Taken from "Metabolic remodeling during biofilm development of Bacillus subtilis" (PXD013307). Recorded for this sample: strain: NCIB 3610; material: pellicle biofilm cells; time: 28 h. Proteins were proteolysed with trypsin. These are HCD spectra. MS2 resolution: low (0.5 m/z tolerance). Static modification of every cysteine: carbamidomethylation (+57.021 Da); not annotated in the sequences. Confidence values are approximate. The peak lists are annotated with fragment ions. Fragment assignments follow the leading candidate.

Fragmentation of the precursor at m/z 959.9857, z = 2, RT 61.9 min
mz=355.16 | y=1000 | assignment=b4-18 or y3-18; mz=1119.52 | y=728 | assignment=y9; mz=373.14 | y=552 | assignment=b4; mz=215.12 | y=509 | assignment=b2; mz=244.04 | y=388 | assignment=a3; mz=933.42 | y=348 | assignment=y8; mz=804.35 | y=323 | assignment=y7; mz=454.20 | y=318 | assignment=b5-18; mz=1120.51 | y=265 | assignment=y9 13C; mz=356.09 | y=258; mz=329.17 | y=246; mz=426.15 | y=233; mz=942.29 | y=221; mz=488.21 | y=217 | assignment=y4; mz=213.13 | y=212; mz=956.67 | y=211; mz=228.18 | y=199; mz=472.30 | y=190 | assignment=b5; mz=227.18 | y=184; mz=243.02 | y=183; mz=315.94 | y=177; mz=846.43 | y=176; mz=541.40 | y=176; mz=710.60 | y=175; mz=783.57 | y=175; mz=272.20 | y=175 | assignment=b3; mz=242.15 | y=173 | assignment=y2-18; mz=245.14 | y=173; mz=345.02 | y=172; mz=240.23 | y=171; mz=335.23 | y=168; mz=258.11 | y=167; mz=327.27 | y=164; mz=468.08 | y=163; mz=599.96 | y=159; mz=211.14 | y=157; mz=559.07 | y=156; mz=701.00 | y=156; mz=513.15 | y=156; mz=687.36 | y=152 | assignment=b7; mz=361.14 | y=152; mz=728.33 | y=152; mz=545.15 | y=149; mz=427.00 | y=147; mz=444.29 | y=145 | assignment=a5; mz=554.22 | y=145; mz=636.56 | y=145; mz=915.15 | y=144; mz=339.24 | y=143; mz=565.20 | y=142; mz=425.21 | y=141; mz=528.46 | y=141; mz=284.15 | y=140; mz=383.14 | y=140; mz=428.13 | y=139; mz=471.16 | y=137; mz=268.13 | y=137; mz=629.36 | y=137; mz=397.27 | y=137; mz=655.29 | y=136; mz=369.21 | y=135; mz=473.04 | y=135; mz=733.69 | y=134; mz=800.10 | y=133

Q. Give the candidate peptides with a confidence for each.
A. DVGTVQSLWEANMDLLK
P(correct): 95%

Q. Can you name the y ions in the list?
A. y4, y7, y8 and y9.